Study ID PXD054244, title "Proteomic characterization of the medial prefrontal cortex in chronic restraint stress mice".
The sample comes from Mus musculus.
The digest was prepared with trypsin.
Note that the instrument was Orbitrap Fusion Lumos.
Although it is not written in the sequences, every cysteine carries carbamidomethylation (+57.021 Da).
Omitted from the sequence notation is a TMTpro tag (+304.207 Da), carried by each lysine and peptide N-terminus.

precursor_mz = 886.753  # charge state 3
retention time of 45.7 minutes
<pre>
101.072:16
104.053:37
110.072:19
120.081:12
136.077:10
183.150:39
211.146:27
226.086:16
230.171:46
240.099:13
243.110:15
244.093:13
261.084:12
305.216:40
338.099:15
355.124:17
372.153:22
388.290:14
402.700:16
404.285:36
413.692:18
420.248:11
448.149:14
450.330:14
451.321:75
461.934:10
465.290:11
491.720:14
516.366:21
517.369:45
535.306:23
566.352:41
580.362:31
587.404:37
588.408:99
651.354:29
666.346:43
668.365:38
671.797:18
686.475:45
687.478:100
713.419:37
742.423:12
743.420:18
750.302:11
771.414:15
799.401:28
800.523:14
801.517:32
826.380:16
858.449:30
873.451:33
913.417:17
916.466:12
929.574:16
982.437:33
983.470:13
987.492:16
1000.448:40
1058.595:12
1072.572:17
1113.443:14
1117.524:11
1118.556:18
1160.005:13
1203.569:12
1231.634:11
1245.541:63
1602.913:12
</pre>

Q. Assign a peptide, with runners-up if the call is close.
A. ETMCSSMNPIMAQCFDK 0.99

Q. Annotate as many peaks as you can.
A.
* 101.07 = imm Q
* 104.05 = imm M
* 120.08 = imm F
* 305.22 = tag ion
* 451.32 = y(1)
* 535.31 = b(2)
* 566.35 = y(2)
* 666.35 = b(3)
* 713.42 = y(3)
* 826.38 = b(4)
* 873.45 = y(4)
* 913.42 = b(5)
* 982.44 = b(6)-H2O
* 1000.45 = b(6)
* 1203.57 = y(7)
* 1245.54 = b(8)
Apparently also in the isolation window: VLAVNQENEQLMEDYEK (3+), giving b(2) 517.37, y(2) 580.36, b(3) 588.41, b(4) 687.48, b(5) 801.52, b(6) 929.57, y(7) 1231.63